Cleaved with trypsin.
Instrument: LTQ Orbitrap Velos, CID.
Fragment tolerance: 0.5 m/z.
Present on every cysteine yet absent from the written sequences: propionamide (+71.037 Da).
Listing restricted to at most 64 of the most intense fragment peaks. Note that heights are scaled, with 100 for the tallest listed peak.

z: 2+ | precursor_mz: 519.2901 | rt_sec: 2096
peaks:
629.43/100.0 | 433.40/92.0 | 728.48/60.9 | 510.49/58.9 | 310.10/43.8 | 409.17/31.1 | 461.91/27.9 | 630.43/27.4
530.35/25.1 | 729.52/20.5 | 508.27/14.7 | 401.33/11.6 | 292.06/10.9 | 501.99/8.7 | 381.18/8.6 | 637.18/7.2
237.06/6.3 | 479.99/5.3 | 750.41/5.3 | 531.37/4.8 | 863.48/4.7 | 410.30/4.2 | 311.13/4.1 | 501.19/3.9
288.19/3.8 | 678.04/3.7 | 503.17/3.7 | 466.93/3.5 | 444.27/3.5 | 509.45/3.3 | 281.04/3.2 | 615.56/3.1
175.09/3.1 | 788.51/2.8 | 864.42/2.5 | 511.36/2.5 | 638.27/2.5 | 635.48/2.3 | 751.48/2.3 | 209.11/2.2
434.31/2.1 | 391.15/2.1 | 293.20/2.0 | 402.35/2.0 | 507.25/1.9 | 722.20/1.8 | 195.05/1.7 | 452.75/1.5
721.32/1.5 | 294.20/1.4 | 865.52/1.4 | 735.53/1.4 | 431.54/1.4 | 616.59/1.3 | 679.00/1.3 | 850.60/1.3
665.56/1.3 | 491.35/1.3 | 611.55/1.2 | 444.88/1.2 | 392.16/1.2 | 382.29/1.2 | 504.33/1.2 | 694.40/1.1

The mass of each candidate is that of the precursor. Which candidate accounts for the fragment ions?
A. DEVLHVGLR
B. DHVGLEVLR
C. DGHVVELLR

C fits best.

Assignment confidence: 99%
Peak assignments:
  175.09 y(1)+
  288.19 y(2)+
  401.33 y(3)+
  530.35 y(4)+
  629.43 y(5)+
  728.48 y(6)+
  433.40 y(7)++
  461.91 y(8)++
  310.10 b(3)+
  409.17 b(4)+
  508.27 b(5)+
  637.18 b(6)+
  750.41 b(7)+
  863.48 b(8)+
  292.06 b(3)-H2O+
  391.15 b(4)-H2O+
  381.18 a(4)+
  510.49 precursor-H2O++
  402.35 y(3)+ isotope
  410.30 b(4)+ isotope
  509.45 b(5)+ isotope
  531.37 y(4)+ isotope
  630.43 y(5)+ isotope
  638.27 b(6)+ isotope
  729.52 y(6)+ isotope
  751.48 b(7)+ isotope
  864.42 b(8)+ isotope